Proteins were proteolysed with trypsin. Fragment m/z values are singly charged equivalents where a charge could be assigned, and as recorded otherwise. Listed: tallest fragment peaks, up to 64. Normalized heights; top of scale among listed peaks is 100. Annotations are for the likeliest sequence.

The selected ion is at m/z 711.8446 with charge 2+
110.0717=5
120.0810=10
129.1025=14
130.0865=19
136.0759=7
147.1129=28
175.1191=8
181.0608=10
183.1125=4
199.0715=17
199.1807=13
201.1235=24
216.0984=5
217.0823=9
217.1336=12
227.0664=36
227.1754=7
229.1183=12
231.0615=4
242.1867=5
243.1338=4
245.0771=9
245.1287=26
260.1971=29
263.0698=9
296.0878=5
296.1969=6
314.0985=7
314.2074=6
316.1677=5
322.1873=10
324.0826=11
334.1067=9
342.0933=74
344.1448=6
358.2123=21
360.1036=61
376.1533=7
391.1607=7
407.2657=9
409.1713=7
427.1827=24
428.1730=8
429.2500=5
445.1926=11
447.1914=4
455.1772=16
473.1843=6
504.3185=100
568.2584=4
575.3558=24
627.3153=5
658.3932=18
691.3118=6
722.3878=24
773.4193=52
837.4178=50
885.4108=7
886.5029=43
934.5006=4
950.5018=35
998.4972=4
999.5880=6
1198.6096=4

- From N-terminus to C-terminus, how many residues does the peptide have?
  Length: 12 residues.

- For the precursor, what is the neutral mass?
  By the relation M = (m/z − 1.00728) × 2, M is 1421.675 Da.

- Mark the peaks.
  504.3185 y4+, 342.0933 b3-H2O+, 360.1036 b3+, 773.4193 y7-CH4SO+, 837.4178 y7+, 886.5029 y8-CH4SO+, 227.0664 b2-H2O+, 950.5018 y8+, 260.1971 y2+, 147.1129 y1+, 245.1287 internal PF, 722.3878 y6+, 575.3558 y5+, 201.1235 internal DL-CO, 358.2123 internal PFL, 130.0865 y1-NH3+, 658.3932 y6-CH4SO+, 455.1772 b4-H2O+, 129.1025 y1-H2O+, 199.1807 internal LL-CO, 229.1183 internal DL, 217.1336 internal PF-CO, 445.1926 a4+, 120.0810 immonium F, 407.2657 y3+, 263.0698 internal DM(ox), 245.0771 b2+, 217.0823 a2+, 334.1067 internal DM(ox)A, 227.1754 internal LL, 376.1533 internal LDM(ox), 344.1448 internal DDL, 473.1843 b4+, 999.5880 y9-CH4SO+, 316.1677 internal APF, 242.1867 y2-H2O+, 429.2500 internal APFL, 231.0615 internal DD, 568.2584 b5-H2O+, 447.1914 internal LDM(ox)A

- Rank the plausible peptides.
  EDDLLDM(ox)APFLK
Chance of being right: 99%
Next best: n/a

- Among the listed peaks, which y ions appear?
  y1, y2, y3, y4, y5, y6, y7 and y8.